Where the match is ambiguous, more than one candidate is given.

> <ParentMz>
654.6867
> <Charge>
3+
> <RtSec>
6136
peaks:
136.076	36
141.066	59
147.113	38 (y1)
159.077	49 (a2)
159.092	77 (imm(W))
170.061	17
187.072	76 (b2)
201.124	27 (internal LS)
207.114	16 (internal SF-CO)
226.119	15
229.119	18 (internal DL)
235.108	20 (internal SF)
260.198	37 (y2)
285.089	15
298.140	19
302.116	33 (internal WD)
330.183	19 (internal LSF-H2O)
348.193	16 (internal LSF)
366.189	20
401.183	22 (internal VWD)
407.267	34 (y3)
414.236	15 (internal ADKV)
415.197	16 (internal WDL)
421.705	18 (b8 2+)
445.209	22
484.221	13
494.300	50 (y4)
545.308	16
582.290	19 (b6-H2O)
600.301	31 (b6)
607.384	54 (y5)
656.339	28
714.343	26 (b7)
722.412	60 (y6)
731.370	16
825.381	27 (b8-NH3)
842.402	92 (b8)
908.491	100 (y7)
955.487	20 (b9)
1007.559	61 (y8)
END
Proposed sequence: ADADKVNQIVWDLSFLK
Chance of being right: 99%
Elemental formula: C90H140N22O27 | Mass error: +6.3 ppm | Cleavages seen: 12 of 16

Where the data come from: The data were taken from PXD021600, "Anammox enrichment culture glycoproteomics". The study's record names Candidatus Kuenenia stuttgartensis and Candidatus Brocadia sapporoensis. Sample conditions: material: enrichment culture biomass. The digesting enzyme was trypsin. The fragmentation method was HCD, and the measurements were made on Q Exactive.